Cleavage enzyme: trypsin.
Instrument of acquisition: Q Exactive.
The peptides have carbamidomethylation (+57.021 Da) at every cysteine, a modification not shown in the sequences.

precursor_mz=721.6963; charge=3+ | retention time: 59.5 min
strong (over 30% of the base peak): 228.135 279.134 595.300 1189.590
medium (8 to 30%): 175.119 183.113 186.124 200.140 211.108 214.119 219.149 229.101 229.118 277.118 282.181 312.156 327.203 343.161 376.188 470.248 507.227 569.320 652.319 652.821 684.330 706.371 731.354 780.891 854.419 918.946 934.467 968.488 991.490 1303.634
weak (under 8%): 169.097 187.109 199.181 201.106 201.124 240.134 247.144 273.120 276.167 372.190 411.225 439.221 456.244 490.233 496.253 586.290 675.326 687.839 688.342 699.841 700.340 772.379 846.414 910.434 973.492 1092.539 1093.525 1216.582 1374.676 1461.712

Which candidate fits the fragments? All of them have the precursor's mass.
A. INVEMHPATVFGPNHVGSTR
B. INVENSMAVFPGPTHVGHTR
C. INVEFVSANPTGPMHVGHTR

Best fit: C

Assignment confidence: secure, 99%
Fragment annotation:
ion	m/z
b2	228.14
y11	1189.59
y11 2+	595.30
y14 2+	731.35
y9	991.49
y4	470.25
b3	327.20
y8	934.47
int(VEF)	376.19
y16 2+	854.42
y15 2+	780.89
y17 2+	918.95
int(NVE)	343.16
b2-NH3	211.11
y12	1303.63
int(NV)	214.12
int(NV-CO)	186.12
int(EF)	277.12
int(VE)	229.12
y5	569.32
int(PM)	229.10
y6	706.37
y1	175.12
y18 2+	968.49
int(FV-CO)	219.15
a2	200.14
y12 2+ isotope	652.82
y12 2+	652.32
y9 2+	496.25
y10	1092.54
y2	276.17
b4	456.24
int(VE-CO)	201.12
b5-NH3	586.29
y14	1461.71
int(SAN)	273.12
y13 2+ isotope	688.34
int(NVEF)	490.23
int(PM-CO)	201.11
y17-NH3 2+	910.43
b4-NH3	439.22
int(FV)	247.14
y13 2+	687.84
y13	1374.68
int(VS)	187.11
int(VS-H2O)	169.10
int(VSAN)	372.19